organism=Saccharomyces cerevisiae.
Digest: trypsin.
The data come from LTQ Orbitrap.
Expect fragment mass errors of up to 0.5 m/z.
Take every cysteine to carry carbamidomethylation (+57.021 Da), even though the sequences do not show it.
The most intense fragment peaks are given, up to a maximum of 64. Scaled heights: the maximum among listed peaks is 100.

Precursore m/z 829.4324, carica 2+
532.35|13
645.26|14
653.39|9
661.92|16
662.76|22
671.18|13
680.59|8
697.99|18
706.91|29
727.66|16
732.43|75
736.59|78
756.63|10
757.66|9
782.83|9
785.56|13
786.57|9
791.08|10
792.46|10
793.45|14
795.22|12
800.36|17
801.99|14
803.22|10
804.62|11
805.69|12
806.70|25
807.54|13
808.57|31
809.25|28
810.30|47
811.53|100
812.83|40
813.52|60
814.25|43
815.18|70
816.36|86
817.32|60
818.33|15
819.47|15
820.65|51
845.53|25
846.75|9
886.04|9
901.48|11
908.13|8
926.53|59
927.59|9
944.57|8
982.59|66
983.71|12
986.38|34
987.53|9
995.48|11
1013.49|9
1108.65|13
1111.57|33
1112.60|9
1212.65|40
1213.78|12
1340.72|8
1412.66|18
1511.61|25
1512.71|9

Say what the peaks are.
532.35 y5, 645.26 y6, 732.43 y7, 845.53 y8, 982.59 y9, 1111.57 y10, 1212.65 y11, 1340.72 y12, 736.59 y13++, 926.53 b8, 1013.49 b9, 1412.66 b13, 1511.61 b14, 995.48 b9-H2O, 820.65 precursor-H2O++, 927.59 b8 isotope, 983.71 y9 isotope, 1112.60 y10 isotope, 1213.78 y11 isotope, 1512.71 b14 isotope

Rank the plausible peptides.
SVMQTEHISLTNAVK
Assignment confidence: near certain
Lower-ranked matches: -

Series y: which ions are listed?
y5, y6, y7, y8, y9, y10, y11, y12 and y13.

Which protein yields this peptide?
Mitochondrial ornithine transporter 1 (ORT1, Q12375), residues 239 to 253.

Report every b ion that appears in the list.
b8, b9, b13 and b14.